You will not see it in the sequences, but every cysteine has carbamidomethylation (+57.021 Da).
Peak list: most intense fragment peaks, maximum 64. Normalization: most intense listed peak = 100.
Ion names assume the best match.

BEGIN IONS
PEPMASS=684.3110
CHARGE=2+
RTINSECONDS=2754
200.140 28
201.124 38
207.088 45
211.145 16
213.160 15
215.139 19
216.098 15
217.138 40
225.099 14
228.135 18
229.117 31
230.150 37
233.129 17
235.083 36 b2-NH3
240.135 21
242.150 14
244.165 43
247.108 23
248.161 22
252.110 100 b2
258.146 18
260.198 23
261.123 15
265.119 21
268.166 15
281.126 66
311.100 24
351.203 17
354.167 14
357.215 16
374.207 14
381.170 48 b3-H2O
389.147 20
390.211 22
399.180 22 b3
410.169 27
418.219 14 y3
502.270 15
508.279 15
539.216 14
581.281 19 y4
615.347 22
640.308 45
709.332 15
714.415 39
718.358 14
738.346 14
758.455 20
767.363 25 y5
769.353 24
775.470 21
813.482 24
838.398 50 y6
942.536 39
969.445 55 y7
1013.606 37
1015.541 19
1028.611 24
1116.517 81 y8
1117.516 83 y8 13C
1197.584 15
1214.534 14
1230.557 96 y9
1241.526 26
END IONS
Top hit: HNFMAWYGWR
Est. probability: 99%
Mods: none
Calculated mass: 1366.6029 Da
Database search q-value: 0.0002
Stretches of unproven order: G8-R10

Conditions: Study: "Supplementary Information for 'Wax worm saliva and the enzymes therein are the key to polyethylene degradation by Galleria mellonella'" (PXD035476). Sampled organism(s): Galleria mellonella. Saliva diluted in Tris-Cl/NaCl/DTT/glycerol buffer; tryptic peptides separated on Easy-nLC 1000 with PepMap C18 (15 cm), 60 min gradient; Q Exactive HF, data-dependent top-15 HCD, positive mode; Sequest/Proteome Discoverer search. Sample details: material: saliva; time: larva; medium: beeswax. The peptides come from proteins digested with trypsin. MS/MS acquired on Q Exactive HF.